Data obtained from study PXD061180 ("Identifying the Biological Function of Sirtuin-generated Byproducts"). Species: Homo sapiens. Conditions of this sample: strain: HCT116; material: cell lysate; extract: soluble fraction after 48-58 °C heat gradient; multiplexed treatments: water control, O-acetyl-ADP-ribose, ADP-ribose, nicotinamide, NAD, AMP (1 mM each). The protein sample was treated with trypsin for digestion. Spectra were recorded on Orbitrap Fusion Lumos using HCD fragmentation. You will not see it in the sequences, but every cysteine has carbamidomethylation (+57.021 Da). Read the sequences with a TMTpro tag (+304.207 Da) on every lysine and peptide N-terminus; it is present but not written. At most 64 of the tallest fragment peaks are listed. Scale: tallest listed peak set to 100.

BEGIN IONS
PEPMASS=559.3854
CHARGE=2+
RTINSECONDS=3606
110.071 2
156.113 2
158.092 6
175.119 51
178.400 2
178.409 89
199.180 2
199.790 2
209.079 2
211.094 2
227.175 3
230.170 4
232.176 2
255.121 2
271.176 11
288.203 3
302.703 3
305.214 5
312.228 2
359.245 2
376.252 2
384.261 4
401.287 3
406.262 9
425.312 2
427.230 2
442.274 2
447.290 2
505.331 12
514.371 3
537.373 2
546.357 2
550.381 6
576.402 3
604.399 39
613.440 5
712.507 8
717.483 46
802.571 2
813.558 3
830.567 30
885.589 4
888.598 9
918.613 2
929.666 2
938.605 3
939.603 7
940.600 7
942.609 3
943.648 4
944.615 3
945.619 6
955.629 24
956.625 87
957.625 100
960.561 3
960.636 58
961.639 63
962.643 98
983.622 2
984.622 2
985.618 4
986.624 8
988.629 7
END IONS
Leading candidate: TVVLLLR (99%)
Modifications: only the fixed ones; Precursor mass error: +0.6 ppm; Measured neutral mass: 1116.756 Da; Stretches of unproven order: none
Ion assignments: 175.119 is y1 +R, 288.203 is y2 +L, 401.287 is y3 +L, 514.371 is y4 +L, 613.440 is y5 +V, 712.507 is y6 +V, 406.262 is b1 +T, 505.331 is b2 +V, 604.399 is b3 +V, 717.483 is b4 +L, 830.567 is b5 +L, 943.648 is b6 +L, 158.092 is y1-NH3, 271.176 is y2-NH3, 384.261 is y3-NH3, 576.402 is a3, 802.571 is a5, 550.381 is prec-H2O++, 312.228 is int. VVL, 425.312 is int. VVLL, 305.214 is intact tag